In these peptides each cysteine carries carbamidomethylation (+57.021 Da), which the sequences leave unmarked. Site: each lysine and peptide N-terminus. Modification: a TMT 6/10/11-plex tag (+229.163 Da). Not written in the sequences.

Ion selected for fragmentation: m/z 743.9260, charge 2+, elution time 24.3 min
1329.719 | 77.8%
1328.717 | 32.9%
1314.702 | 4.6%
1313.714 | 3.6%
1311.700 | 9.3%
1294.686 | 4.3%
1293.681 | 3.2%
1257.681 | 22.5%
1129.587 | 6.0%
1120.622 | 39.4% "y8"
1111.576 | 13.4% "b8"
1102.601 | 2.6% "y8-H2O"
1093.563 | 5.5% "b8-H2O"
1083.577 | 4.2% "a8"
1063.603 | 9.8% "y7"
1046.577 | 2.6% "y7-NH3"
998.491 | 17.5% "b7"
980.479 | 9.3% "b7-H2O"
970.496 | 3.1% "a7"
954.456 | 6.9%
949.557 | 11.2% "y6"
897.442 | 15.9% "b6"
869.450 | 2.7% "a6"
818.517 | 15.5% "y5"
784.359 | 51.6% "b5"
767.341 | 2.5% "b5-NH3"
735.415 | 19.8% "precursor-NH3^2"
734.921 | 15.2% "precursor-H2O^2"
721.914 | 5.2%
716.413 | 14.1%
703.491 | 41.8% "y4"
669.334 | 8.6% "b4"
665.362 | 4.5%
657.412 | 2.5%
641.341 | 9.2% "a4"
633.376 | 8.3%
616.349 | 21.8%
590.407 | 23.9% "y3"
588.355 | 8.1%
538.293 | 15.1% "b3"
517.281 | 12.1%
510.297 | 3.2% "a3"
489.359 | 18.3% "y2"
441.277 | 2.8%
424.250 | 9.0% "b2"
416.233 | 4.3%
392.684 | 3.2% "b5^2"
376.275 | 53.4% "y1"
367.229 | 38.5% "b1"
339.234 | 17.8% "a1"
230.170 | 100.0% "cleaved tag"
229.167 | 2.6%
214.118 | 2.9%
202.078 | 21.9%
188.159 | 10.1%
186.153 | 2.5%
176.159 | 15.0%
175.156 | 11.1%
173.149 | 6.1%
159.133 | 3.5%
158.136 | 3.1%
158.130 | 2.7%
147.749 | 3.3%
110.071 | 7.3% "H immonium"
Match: HGNMDLTIK (99%)
Elemental formula: C59[13C]8H113N15[15N]2O18S | Theoretical neutral mass: 1485.8379 Da | Precursor mass error: -0.3 ppm | Cleavages seen: 8 of 8 | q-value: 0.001 | From protein: Histidine biosynthesis bifunctional protein HisB (hisB, A0A411DTS9) | Position in protein: 218-226 | Neutral mass: 1485.837 Da | Residues whose order the peaks leave open: none

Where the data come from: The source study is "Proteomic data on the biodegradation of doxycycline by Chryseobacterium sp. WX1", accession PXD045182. Material from Chryseobacterium sp. P567 was analysed. Sample conditions: strain: WX1; material: cells; time: 24 h; medium: doxycycline degradation medium. Protease for the digest: trypsin. Mass spectrometer: Orbitrap Exploris 480. Fragmentation method: HCD.